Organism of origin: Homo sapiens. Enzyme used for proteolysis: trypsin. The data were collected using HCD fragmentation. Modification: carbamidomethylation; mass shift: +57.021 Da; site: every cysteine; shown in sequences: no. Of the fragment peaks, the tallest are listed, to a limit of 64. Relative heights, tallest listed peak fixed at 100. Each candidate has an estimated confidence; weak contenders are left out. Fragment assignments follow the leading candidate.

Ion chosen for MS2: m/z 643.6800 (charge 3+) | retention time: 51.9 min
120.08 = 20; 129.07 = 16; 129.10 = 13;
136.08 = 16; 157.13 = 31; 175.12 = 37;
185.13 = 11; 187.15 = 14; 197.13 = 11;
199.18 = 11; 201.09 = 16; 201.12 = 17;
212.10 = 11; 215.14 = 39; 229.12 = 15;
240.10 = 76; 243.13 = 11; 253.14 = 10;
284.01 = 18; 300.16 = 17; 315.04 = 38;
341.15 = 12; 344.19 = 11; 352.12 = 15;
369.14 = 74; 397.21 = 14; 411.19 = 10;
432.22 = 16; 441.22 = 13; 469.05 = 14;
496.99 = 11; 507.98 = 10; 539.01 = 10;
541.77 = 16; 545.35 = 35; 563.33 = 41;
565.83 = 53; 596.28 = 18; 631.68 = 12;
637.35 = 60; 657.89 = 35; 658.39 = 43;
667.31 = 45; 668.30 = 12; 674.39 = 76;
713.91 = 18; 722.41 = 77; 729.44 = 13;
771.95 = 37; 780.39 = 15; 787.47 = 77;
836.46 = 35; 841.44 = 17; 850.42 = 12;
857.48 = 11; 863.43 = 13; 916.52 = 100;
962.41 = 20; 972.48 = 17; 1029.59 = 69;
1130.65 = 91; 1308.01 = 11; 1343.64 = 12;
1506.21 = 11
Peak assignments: 175.12: y1, 545.35: y4, 674.39: y5, 787.47: y6, 916.52: y7, 1029.59: y8, 1130.65: y9, 565.83: y9++, 657.89: y11++, 722.41: y12++, 771.95: y13++, 836.46: y14++, 240.10: b2-NH3, 369.14: b3-NH3, 596.28: b5-H2O, 667.31: b6-H2O, 668.30: b6-NH3, 780.39: b7-H2O, 637.35: prec-H2O+++, 157.13: internal-AI-CO, 185.13: internal-AI, 187.15: internal-IT-CO, 197.13: internal-IT-H2O, 201.09: internal-EA, 201.12: internal-EV-CO, 215.14: internal-IT, 229.12: internal-EV, 243.13: internal-LE, 300.16: internal-VEA, 658.39: y11++ M+1
Top candidate: QQEVEAITLELEELKR selected as M+1
Assignment confidence: likely
Close rivals: Q[+0.9840]QEVEAITLELEELKR (unlikely)
From protein: Structural maintenance of chromosomes protein 2 (SMC2, O95347)
Position in protein: 816-831
Protein's organism: Homo sapiens